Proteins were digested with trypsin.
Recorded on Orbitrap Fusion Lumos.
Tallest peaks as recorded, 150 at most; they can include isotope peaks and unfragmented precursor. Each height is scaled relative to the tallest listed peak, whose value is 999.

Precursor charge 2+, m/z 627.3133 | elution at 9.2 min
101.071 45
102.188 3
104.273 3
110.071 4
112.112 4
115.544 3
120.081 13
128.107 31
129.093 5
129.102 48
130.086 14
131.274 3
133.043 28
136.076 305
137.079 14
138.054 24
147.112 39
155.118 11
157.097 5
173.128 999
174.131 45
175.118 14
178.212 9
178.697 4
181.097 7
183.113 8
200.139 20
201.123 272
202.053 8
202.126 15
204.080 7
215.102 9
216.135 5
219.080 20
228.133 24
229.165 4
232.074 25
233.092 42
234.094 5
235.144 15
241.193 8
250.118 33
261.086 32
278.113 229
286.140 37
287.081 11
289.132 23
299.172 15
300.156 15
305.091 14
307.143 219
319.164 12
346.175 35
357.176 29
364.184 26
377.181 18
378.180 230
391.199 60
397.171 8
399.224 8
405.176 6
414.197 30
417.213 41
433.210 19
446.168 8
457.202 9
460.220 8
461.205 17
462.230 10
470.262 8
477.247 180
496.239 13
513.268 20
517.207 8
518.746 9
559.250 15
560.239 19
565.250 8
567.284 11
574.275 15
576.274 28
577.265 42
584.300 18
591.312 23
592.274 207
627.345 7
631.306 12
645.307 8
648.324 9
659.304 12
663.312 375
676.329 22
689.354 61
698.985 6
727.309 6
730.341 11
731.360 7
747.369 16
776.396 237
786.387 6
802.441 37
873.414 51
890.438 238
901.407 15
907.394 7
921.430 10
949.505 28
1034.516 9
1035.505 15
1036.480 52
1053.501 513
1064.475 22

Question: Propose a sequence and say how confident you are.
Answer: TVYNLADVAC[+57.0215]K (99%)

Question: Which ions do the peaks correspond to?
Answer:
147.11  y1
307.14  y2
378.18  y3
477.25  y4
592.27  y5
663.31  y6
776.40  y7
890.44  y8
1053.50  y9
201.12  b2
364.18  b3
591.31  b5
129.10  y1-H2O
130.09  y1-NH3
289.13  y2-H2O
645.31  y6-H2O
873.41  y8-NH3
1036.48  y9-NH3
518.75  y9-NH3^2
183.11  b2-H2O
346.18  b3-H2O
460.22  b4-H2O
461.21  b4-NH3
173.13  a2
200.14  int. NL-CO
204.08  int. AC[+57.0215]-CO
215.10  int. DV
228.13  int. NL
232.07  int. AC[+57.0215]
250.12  int. YN-CO
278.11  int. YN
286.14  int. ADV
299.17  int. NLA
300.16  int. LAD
357.18  int. ADVA
377.18  int. VYN
391.20  int. YNL
399.22  int. LADV
414.20  int. NLAD
446.17  int. DVAC[+57.0215]
462.23  int. YNLA
133.04  imm. C(cam)
136.08  imm. Y
137.08  imm. Y iso1
174.13  a2 iso1
202.13  b2 iso1

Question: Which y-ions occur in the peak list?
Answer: y1, y2, y3, y4, y5, y6, y7, y8 and y9.